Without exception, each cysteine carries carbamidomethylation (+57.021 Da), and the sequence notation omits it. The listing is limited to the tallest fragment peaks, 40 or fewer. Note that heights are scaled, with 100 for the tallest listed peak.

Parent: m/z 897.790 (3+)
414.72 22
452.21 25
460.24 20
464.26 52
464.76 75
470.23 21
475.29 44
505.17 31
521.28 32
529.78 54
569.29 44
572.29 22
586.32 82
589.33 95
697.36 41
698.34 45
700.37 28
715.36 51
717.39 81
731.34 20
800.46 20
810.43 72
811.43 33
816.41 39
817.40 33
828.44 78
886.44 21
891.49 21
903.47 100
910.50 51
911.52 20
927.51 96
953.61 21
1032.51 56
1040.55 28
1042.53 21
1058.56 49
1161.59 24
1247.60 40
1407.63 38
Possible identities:
#1 QTASVVELVMLLCSQEWQNSLQK 0.99
Formula: C116H191N31O38S2
Monoisotopic mass: 2690.3408 Da
Cleavages seen: 12 of 22
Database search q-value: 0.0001
Precursor neutral mass: 2690.348 Da
Peaks accounted for: 475.29 y4 | 505.17 int. CSQE | 569.29 b6-NH3 | 586.32 b6 | 589.33 y5 | 697.36 b7-H2O | 698.34 b7-NH3 | 700.37 y6-NH3 | 715.36 b7 | 717.39 y6 | 800.46 a8 | 810.43 b8-H2O | 811.43 b8-NH3 | 817.40 y13++ | 828.44 b8 | 886.44 y7-NH3 | 903.47 y7 | 910.50 b9-NH3 | 927.51 b9 | 1032.51 y8 | 1040.55 b10-H2O | 1058.56 b10 | 1247.60 y10 | 1407.63 y11

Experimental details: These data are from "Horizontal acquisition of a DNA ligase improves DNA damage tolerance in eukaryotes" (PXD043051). The sample analysed here came from Adineta vaga. Enzymatic digestion was performed using trypsin. What were the spectra measured on? timsTOF Pro.